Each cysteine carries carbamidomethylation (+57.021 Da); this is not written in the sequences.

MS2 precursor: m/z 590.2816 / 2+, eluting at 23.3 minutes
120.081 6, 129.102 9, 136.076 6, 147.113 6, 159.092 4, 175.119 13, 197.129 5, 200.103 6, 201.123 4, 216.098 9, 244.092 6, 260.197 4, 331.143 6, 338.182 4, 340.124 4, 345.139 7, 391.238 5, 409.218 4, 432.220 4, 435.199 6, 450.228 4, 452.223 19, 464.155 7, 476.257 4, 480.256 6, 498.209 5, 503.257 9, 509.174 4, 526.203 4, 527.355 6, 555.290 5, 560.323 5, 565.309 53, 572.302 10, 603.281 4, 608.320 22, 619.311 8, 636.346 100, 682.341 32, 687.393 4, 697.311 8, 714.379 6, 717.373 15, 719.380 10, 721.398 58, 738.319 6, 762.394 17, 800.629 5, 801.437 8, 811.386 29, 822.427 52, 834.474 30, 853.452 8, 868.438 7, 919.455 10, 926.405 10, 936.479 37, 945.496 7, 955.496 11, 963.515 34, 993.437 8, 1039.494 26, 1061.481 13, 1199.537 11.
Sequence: ENNWALNYR
Confidence: very strong
Elemental formula: C52H74N16O16; Calculated monoisotopic mass: 1178.5469 Da; Intensity explained: 33%; Bonds covered: 7 of 8; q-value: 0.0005; Order not shown by the fragments: E1-N2
Fragment matches:
136.08	Imm-Y
159.09	Imm-W
175.12	y1
216.10	a2
244.09	b2
338.18	y2
340.12	b3-H2O
435.20	y3-NH3
452.22	y3
526.20	b4-H2O
565.31	y4
636.35	y5
822.43	y6

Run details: Organism: Polytomella sp. SAG 198.80. Total cell proteins stacked in 12% SDS-PAGE, in-gel trypsin digestion; nanoLC-MS/MS on Ultimate 3000 RSLCnano with C18 column (80 min gradient) and Q Exactive HF; label-free MS1 quantification. Recorded for this sample: strain: SAG 198.80; material: cells; medium: HAP medium with acetate (1 gC/L); time: exponential growth phase. Enzyme used for proteolysis: trypsin. Acquisition instrument: Q Exactive HF.